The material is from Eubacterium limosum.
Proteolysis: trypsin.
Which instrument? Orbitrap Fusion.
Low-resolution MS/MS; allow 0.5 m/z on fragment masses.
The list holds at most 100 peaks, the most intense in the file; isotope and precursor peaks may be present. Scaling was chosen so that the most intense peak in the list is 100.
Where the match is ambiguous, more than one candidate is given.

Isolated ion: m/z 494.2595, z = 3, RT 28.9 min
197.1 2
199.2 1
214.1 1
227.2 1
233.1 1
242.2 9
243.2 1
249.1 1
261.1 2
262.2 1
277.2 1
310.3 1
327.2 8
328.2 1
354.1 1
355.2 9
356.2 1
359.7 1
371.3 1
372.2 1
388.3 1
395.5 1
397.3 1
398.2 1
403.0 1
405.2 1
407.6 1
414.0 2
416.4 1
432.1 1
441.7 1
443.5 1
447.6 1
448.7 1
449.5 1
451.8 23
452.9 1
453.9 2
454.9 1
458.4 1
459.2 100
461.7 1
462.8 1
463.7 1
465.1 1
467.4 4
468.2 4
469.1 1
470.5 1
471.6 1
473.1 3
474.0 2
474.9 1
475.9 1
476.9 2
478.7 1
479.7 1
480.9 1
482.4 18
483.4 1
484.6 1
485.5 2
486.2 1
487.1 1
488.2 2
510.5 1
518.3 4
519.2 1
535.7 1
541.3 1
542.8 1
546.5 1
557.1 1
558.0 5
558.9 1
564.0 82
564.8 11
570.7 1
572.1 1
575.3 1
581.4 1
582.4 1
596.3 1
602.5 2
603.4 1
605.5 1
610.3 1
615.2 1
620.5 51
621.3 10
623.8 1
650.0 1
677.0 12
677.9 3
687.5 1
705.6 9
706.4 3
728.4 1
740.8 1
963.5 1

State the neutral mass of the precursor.
A neutral mass of 1479.757 Da follows from (m/z − 1.00728) × 3.

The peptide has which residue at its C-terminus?
K, that is, lysine.

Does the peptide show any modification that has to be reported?
No modification to report.

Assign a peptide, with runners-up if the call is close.
AGLIYGMGHAIYSK (prob. 99%)

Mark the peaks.
b3 = 242.2; a4 = 327.2; b4 = 355.2; b4 isotope = 356.2; y12³⁺ = 451.8; y9²⁺ = 482.4; b5 = 518.3; b5 isotope = 519.2; y10²⁺ = 564.0; y11²⁺ = 620.5; y12²⁺ = 677.0; y13²⁺ = 705.6